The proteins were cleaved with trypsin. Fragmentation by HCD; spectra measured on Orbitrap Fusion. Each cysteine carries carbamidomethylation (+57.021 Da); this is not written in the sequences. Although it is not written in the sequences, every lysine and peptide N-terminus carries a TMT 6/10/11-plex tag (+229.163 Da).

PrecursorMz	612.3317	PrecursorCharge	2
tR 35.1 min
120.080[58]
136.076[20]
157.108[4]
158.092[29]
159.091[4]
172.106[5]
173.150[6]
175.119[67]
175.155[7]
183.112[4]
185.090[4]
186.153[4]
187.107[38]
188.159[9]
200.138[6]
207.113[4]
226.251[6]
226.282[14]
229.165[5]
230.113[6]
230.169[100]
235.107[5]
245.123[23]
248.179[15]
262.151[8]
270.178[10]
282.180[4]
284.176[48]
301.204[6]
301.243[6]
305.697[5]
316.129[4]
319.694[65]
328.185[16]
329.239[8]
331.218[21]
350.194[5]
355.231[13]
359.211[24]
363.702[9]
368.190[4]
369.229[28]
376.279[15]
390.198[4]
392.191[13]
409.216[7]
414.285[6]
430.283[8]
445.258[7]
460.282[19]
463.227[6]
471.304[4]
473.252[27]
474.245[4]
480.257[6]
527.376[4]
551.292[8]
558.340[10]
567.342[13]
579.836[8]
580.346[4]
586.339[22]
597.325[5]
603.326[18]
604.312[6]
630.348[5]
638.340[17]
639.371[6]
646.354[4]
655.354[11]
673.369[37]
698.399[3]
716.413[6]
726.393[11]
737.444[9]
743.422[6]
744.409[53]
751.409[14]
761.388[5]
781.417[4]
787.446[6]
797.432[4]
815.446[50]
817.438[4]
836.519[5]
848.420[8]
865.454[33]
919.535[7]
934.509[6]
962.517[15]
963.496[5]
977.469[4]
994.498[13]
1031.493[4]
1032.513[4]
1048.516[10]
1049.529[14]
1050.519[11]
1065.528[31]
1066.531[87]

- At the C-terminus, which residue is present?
  Arginine (R)

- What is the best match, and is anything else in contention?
  ENLSAAFSR
ID confidence: 99%
Alternative assignments: none close

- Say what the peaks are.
  immonium F 120.080
y1-H2O 157.108
y1-NH3 158.092
y1 175.119
int(FS-CO) 207.113
int(SAA) 230.113
intact tag 230.169
int(FS) 235.107
y2-NH3 245.123
y2 262.151
a1 331.218
b1 359.211
y3-NH3 392.191
y3 409.216
a2 445.258
y4-NH3 463.227
b2 473.252
y4 480.257
y5 551.292
a3 558.340
b3 586.339
precursor-H2O++ 603.326
b4-H2O 655.354
b4 673.369
a5 716.413
b5-H2O 726.393
b5 744.409
y7 751.409
a6 787.446
b6-H2O 797.432
b6 815.446
y8-NH3 848.420
y8 865.454
b7 962.517
b8-NH3 1032.513
b8 1049.529

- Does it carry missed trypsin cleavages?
  Missed cleavages: none.

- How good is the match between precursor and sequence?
  Referenced to the computed m/z of 612.3327, the error is -1.7 ppm.